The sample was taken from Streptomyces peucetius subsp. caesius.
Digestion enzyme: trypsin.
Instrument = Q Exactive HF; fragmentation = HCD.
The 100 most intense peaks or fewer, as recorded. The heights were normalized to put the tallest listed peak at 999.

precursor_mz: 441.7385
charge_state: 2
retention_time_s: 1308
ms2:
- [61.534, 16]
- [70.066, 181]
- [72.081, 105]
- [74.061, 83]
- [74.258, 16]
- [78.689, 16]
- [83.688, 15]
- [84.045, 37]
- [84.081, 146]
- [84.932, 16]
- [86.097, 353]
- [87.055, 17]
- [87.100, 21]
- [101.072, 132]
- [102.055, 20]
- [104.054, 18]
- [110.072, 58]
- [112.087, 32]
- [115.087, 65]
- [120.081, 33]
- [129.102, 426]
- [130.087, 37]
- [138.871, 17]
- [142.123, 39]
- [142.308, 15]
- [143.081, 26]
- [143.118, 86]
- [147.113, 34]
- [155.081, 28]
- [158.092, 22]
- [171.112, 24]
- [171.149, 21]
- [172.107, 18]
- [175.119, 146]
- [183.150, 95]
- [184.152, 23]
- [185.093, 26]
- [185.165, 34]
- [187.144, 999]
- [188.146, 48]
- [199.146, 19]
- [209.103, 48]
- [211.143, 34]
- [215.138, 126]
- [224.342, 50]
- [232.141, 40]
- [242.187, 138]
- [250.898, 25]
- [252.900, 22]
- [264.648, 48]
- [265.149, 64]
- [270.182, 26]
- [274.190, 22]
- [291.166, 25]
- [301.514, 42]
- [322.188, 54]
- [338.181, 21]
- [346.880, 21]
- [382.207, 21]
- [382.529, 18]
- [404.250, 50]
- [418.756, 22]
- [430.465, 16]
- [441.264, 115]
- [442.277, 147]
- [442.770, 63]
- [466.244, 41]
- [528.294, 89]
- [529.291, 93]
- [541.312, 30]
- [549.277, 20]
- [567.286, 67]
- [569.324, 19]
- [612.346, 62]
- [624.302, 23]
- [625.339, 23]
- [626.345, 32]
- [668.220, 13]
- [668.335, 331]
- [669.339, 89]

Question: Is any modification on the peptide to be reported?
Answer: Negative.

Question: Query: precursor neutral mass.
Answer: Multiplying (m/z − 1.00728) by 2 gives a neutral mass of 881.462 Da.

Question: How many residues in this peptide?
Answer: Number of residues: 7.

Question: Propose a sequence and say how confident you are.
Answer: TITTQYR
Confidence in the match: secure, 99%

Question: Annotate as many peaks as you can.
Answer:
mz,ion
175.12,y1
338.18,y2
466.24,y3
567.29,y4
668.34,y5
215.14,b2
158.09,y1-NH3
549.28,y4-H2O
382.21,y6-H2O²⁺
74.06,a1
187.14,a2
84.05,imm(Q-NH3)
86.10,imm(L/I)
101.07,imm(Q)
112.09,imm(R-NH3)
87.10,imm(L/I) M+1
188.15,a2 M+1
669.34,y5 M+1

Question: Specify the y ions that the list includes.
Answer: y1, y2, y3, y4 and y5.